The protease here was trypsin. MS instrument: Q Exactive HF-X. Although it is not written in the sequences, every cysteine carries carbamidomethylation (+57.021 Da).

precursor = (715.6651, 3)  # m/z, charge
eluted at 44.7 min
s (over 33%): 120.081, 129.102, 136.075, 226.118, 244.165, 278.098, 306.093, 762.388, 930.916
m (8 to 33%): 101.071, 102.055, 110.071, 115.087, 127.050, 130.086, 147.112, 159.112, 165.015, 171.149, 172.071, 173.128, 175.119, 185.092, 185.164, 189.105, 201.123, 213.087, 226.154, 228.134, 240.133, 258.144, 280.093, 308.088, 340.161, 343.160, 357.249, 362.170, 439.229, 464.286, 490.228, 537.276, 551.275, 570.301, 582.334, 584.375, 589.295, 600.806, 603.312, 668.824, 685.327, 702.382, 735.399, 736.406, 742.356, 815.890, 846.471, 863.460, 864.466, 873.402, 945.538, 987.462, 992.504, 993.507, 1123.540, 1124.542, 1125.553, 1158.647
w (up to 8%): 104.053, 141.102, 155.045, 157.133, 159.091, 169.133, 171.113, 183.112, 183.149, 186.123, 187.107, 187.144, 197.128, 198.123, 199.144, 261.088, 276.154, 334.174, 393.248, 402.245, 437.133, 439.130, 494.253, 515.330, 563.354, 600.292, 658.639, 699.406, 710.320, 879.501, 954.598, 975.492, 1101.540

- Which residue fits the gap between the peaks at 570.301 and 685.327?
  Delta = 115.026; match: aspartate (D) (residue mass 115.027).

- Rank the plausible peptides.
  1) GNLDDFFHRDKDDFFTR | 0.99

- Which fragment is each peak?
  110.071 immonium H; 120.081 immonium F; 155.045 b2-NH3; 172.071 b2; 175.119 y1; 570.301 y4; 600.292 y9 2+; 658.639 y15 3+; 668.824 y10 2+; 685.327 y5; 742.356 y11 2+; 815.890 y12 2+; 873.402 y13 2+; 930.916 y14 2+; 987.462 y15 2+
Probable second peptide in the scan: VVNHSPQPQNVVFDVQIPK (3+), giving 147.112 y1; 199.144 b2; 244.165 y2; 357.249 y3; 537.276 b5; 584.375 y5; 699.406 y6; 762.388 b7; 846.471 y7; 945.538 y8; 1101.540 b10; 1158.647 y10